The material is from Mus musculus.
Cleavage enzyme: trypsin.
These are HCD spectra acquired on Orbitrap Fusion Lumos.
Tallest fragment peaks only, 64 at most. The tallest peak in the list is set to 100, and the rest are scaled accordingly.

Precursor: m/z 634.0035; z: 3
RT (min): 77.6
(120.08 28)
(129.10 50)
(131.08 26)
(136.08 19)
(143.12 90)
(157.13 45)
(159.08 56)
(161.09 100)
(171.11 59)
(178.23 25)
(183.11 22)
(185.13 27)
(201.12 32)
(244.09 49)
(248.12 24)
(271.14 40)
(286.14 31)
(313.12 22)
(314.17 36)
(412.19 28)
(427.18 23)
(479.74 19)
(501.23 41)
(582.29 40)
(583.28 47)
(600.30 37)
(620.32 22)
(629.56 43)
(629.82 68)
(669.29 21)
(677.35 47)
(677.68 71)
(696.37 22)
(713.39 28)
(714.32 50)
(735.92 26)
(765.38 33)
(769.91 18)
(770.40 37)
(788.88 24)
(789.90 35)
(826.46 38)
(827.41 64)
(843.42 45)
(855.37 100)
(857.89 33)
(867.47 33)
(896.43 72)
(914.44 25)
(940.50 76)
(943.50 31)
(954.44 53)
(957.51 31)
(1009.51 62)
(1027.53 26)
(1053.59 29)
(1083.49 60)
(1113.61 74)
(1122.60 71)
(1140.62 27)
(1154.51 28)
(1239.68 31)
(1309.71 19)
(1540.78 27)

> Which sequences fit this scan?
{"AVDQSVLLMRPEAELSAA": 0.99}

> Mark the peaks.
161.09: y2, 143.12: a2, 1113.61: b10, 171.11: b2, 501.23: b5, 582.29: b6-H2O, 600.30: b6, 770.40: b14^2, 314.17: internal AEL, 286.14: b3, 957.51: b9, 713.39: b7, 248.12: y3, 427.18: internal PEAE

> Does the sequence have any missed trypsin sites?
No missed sites.

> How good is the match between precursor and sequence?
The error is +6.1 ppm, given a calculated m/z of 633.9997.